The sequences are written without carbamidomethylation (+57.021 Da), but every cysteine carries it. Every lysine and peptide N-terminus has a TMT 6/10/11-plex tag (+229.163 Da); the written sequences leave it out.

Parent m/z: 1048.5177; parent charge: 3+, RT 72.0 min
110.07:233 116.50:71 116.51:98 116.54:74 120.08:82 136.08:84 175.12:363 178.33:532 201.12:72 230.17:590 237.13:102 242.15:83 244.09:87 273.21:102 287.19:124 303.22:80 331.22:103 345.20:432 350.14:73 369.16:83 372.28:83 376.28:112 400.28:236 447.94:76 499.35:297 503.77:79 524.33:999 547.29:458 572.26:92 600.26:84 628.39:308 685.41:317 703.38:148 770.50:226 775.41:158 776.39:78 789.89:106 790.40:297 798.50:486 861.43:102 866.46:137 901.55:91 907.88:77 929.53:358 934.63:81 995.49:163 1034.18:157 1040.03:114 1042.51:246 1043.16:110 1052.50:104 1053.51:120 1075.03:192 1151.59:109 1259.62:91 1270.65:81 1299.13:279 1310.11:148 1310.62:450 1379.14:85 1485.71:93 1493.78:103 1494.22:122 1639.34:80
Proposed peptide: no reliable match
Precursor neutral mass: 3142.531 Da

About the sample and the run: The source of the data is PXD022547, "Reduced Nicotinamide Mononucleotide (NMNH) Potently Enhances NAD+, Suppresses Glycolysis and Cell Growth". The specimen is from Homo sapiens. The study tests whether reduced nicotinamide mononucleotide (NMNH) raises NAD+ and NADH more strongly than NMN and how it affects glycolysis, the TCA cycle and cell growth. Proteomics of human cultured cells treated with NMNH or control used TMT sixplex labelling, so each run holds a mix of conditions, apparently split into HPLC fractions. Sample details: material: cultured cells. The peptides come from proteins digested with trypsin. Spectra from Orbitrap Fusion Lumos, fragmentation method HCD.